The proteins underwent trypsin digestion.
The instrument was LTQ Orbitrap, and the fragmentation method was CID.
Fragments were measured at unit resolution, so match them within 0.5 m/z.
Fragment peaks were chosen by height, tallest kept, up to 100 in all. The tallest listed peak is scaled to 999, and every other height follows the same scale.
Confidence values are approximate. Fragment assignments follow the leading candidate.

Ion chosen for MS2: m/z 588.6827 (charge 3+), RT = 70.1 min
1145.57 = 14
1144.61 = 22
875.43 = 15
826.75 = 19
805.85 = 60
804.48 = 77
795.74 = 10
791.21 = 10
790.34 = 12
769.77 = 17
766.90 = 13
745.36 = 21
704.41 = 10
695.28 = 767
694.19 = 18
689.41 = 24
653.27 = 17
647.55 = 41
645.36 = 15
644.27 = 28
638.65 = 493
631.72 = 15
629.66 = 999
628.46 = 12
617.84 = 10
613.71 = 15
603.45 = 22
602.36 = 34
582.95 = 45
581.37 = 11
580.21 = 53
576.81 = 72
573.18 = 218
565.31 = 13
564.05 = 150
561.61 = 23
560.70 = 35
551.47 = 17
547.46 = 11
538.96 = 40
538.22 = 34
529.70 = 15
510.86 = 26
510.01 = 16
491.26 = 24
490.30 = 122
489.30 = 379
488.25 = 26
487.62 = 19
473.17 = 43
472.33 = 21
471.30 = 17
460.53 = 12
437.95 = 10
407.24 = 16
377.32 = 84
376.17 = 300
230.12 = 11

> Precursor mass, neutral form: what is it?
Computed: 1763.026 Da. Method: (m/z − 1.00728) × 3.

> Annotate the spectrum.
y1	376.17
y1 isotope	377.32
y2-NH3	472.33
y2	489.30
y2 isotope	490.30
b9++	538.22
b10-H2O++ or b10-NH3++	573.18
p-H2O+++	582.95
y3	602.36
b11-H2O++	629.66
b11++	638.65
y4	689.41
b12++	695.28
b7	875.43
b10-H2O	1144.61
b10-H2O isotope	1145.57

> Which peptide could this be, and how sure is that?
- (tmt)-TGAGMVEVTSLLK(tmt) (secure, 99%)